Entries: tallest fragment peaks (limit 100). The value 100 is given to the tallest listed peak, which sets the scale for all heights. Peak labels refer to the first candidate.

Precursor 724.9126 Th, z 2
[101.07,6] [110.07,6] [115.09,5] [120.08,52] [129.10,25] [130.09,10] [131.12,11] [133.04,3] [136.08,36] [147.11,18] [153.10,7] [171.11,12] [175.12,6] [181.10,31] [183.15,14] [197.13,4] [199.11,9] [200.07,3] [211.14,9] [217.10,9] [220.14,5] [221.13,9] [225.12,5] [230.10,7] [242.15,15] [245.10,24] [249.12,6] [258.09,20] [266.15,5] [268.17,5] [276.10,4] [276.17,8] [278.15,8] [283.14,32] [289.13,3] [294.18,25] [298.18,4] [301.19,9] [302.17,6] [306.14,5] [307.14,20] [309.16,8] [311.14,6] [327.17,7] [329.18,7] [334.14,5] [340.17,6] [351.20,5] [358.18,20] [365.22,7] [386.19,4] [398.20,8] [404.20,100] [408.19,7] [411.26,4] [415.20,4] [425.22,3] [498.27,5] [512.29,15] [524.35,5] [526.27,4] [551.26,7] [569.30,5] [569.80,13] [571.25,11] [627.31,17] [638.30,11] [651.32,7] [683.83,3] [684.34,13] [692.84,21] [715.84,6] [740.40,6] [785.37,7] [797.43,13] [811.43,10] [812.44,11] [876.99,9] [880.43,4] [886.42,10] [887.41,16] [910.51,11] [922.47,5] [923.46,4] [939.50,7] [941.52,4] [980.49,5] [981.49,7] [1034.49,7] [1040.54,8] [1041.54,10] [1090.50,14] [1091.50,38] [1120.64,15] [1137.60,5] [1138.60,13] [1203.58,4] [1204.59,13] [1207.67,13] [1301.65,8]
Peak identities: 147.11 y(1) +K, 408.19 y(3) +C(cam)T, 571.25 y(4) +Y, 684.34 y(5) +L, 797.43 y(6) +L, 910.51 y(7) +I, 1120.64 y(9) +PI, 1207.67 y(10) +S, 242.15 b(2) +LQ, 329.18 b(3) +S, 129.10 y(1)-H2O, 130.09 y(1)-NH3, 225.12 b(2)-NH3, 301.19 a(3), 101.07 imm(Q), 133.04 imm(C(cam)), 136.08 imm(Y)
Assignment: LQSPIILLYC(cam)TK
Probability correct: 95%
Other contenders: LQSPIILLYTC(cam)K (5%)
Modifications: carbamidomethylation on C10; Elemental formula: C67H113N15O18S; Calculated mass: 1447.8109 Da; Mass error: -0.2 ppm; Matched intensity: 19%; Protein: Glutamate receptor ionotropic, NMDA 2B (Grin2b, Q01097); Location: 223-234; Measured neutral mass: 1447.811 Da; Residues the ladder does not order: L1-Q2, P4-I5, C10-T11
Further peaks fit a co-eluting peptide: M(ox)PLGFTFSFPC(cam)K (2+), giving 245.10 b(2), 307.14 y(2), 358.18 b(3), 404.20 y(3), 551.26 y(4), 638.30 y(5), 785.37 y(6), 886.42 y(7), 1090.50 y(9), 1203.58 y(10)

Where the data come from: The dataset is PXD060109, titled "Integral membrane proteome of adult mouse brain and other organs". Sample species: Mus musculus. Experimental condition: genotype: wild type; material: forebrain; extract: integral membrane fraction (carbonate-extracted); time: adult. The protease used was trypsin.